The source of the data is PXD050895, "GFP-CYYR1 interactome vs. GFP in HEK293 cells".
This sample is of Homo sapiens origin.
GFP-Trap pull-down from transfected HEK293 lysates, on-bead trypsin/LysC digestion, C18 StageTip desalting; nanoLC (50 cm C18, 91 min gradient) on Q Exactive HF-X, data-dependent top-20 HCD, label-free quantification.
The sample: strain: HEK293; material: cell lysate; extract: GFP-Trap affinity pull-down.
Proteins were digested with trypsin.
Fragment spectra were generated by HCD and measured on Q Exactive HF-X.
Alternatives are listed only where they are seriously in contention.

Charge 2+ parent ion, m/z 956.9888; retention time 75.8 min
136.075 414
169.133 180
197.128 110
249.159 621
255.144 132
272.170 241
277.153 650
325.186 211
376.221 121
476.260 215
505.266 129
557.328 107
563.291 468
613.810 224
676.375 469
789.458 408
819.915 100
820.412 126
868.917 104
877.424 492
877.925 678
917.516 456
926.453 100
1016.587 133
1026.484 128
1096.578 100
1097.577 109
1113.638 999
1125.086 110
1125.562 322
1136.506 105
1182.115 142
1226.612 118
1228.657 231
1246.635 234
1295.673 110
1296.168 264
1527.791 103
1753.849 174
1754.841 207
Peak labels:
- immonium Y, 136.075
- y10++, 563.291
- y9+, 1026.484
- y10+, 1125.562
Candidate: LSVFANGVVTSIQDRYGS
Assignment confidence: 60%
Competing matches: -
Precursor neutral mass: 1911.963 Da
Another precursor seems to contribute: LYVELHRGEELGGGQDPVQLLSGFPR, charge 3, m/z 956.16; its peaks: y2+ 272.170, b2+ 277.153, b3+ 376.221, y4+ 476.260, b4+ 505.266, y6+ 676.375, y7+ 789.458, y8+ 917.516, y9+ 1016.587, b9+ 1097.577, y10+ 1113.638, b10+ 1226.612, y15+ 1527.791, b16+ 1753.849